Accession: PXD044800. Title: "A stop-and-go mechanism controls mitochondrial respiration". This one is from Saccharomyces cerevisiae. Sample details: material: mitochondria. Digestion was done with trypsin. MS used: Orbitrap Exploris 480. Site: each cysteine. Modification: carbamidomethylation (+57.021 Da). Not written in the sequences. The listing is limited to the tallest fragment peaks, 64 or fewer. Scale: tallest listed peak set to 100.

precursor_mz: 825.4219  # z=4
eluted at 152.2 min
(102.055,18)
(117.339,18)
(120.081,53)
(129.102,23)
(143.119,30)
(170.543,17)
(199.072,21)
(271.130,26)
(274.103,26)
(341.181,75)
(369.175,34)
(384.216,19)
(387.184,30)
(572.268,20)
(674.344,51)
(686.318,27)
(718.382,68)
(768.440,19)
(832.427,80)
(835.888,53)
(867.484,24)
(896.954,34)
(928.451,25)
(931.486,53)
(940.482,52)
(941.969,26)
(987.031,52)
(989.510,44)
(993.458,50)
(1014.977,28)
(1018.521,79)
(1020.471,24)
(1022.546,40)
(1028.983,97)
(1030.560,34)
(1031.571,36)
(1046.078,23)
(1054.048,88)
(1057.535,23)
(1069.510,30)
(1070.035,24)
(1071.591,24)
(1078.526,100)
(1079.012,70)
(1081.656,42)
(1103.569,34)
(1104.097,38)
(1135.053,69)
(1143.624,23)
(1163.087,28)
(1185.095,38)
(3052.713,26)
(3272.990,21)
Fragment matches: 102.055 (a1), 120.081 (immonium F), 129.102 (y1-18), 199.072 (b2-18), 274.103 (b3), 369.175 (b4-18), 387.184 (b4), 674.344 (b7), 718.382 (y6), 832.427 (y7), 928.451 (b10-18), 931.486 (y8), 940.482 (y18^2+), 1018.521 (y20^2+), 1030.560 (y9), 1031.571 (y9 iso1), 1054.048 (y21^2+), 1103.569 (y22^2+), 1143.624 (y10)
Possible sequences: {"ESGIVSTGNTFVAGVGAGITEAVLVVNPM[+15.9949]EVVK with a potassium ion in place of a proton (+37.956 Da) (unlocalised)": "40%", "anything else": "60%"}
Observed mass: 3297.658 Da